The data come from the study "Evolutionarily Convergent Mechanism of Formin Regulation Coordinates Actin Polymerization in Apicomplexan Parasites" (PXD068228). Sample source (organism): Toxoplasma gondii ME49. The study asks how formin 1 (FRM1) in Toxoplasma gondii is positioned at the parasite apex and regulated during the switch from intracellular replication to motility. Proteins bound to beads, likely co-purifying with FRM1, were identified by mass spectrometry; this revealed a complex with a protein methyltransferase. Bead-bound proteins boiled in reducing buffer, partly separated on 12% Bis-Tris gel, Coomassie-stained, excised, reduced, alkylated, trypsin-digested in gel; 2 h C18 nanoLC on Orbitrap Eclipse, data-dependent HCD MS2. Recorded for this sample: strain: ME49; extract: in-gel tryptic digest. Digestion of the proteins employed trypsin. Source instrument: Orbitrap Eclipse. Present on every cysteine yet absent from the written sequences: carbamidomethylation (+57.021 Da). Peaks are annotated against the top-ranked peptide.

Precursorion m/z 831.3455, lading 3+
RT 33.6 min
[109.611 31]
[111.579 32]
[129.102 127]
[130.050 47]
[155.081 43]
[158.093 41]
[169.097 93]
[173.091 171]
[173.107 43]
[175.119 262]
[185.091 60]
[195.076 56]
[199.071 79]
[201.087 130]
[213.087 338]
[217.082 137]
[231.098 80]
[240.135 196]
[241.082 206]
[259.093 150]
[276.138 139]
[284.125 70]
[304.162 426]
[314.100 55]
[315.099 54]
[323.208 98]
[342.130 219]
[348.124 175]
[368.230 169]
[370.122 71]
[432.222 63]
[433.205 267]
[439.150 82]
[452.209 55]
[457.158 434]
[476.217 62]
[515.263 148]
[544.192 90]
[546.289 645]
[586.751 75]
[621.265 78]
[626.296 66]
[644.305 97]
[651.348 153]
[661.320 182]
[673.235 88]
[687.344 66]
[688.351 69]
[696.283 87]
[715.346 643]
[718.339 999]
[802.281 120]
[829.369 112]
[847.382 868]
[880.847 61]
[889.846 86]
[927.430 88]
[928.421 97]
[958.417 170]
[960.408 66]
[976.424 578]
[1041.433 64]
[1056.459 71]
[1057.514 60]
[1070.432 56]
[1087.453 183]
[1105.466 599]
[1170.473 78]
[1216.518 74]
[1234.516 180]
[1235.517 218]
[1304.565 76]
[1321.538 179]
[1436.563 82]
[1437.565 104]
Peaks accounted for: y1 +R at 175.119, y2 +E at 304.162, y3 +E at 433.205, y4 +L at 546.289, y5 +D at 661.320, y6 +G at 718.339, y7 +E at 847.382, y8 +E at 976.424, y9 +E at 1105.466, y10 +E at 1234.516, y11 +S at 1321.538, y12 +D at 1436.563, b2 +AE at 201.087, b3 +M[+15.9949] at 348.124, b4 +K at 476.217, b6 +PA at 644.305, b7 +A at 715.346, b9 +PD at 927.430, b10 +E at 1056.459, y1-NH3 at 158.093, y7-H2O at 829.369, y8-H2O at 958.417, y9-H2O at 1087.453, b3-CH4SO at 284.125, b6-H2O at 626.296, b7-CH4SO at 651.348, a2 at 173.091, int. PA at 169.097, int. PD-CO at 185.091, int. SE-H2O at 199.071, int. PD at 213.087, int. SE at 217.082, int. EE-CO at 231.098, int. PAA at 240.135, int. EE-H2O at 241.082, int. EE at 259.093, int. M[+15.9949]K at 276.138, int. PDE at 342.130, int. KPAA at 368.230, int. PDED at 457.158, int. PDEDS at 544.192, int. PDEDSE at 673.235, y10 M+1 at 1235.517, y12 M+1 at 1437.565
Candidate peptides:
1. AEM[+15.9949]KPAAPDEDSEEEEGDLEER | secure, 99%
PTMs: oxidation on M3
Theoretical neutral mass: 2491.0180 Da
Precursor mass error: -1.4 ppm
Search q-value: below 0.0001
Residues whose order the peaks leave open: A1-E2, P5-A6, P8-D9